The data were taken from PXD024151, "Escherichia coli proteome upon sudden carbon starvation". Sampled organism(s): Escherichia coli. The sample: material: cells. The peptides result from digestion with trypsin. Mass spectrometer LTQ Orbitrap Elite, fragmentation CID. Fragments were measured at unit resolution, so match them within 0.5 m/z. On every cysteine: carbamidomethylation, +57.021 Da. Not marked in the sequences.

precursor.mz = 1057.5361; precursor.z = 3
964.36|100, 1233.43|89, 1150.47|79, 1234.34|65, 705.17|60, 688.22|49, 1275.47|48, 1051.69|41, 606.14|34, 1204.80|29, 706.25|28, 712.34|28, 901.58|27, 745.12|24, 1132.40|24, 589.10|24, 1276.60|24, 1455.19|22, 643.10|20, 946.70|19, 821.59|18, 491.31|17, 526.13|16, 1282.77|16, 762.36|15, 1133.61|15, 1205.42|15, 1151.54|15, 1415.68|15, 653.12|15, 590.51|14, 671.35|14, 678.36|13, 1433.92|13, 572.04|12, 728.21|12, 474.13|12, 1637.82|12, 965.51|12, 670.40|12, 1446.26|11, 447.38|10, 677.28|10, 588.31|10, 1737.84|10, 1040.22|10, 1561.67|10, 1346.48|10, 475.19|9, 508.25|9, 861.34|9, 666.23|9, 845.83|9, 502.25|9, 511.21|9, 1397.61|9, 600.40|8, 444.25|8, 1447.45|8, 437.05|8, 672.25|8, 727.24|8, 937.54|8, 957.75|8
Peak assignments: {"y4": 502.25, "y6": 712.34, "y9": 1051.69, "y13": 1433.92, "y16^2+": 845.83, "y22^2+": 1204.80, "y23^2+": 1233.43, "y24^2+": 1282.77, "y26^2+": 1397.61, "y27^2+": 1455.19, "b4": 491.31, "b5": 606.14, "b6": 705.17, "b7": 762.36, "y27-18^3+": 964.36, "b4-17": 474.13, "b5-17": 589.10, "b6-17": 688.22, "a6": 677.28, "b6 isotope": 706.25}
Proposed peptide: NFNDDVGPYEQSLVGTPVADPNKPLEVVR selected as M+1 (85%)
Modified residues: none
Chemical formula: C140H217N37O47
Calculated monoisotopic mass: 3168.5728 Da
Matched intensity: 46%
From protein: Hydrogenase-2 large chain (hybC, P0ACE1)
Position in protein: 510-538
Species: Escherichia coli
Residues whose order the peaks leave open: N1-F2, P8-L13, V14-T16, P17-D20, P21-K23, P24-L25, E26-R29